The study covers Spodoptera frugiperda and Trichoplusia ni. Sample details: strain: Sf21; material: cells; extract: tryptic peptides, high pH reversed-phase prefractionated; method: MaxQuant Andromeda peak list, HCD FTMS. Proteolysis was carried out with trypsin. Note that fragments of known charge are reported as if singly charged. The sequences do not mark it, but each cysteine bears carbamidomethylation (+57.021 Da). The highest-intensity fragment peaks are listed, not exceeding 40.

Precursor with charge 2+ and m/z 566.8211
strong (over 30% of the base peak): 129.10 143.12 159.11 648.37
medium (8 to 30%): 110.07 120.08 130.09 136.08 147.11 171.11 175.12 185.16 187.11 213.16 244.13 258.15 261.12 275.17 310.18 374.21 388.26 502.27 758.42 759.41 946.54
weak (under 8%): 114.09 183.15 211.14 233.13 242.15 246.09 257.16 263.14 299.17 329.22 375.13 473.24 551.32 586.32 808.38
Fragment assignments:
mz,ion
147.11,y1+ +K
275.17,y2+ +Q
388.26,y3+ +L
551.32,y4+ +Y
648.37,y5+ +P
946.54,y8+ +GLQ
187.11,b2+ +SV
244.13,b3+ +G
129.10,y1-H2O+
130.09,y1-NH3+
257.16,y2-H2O+
258.15,y2-NH3+
759.41,y6-NH3+
159.11,a2+
143.12,int GL-CO
171.11,int GL
233.13,int PY-CO
242.15,int LQ
261.12,int PY
299.17,int GLQ
374.21,int PYL
502.27,int LQPY
136.08,Imm-Y
Assignment: SVGLQPYLQK (high, 99%)
PTMs: none; Elemental formula: C52H85N13O15; Precursor mass error: -1.0 ppm; Intensity explained: 76%; Bond coverage: 7 of 9; Order not shown by the fragments: S1-V2, L4-Q5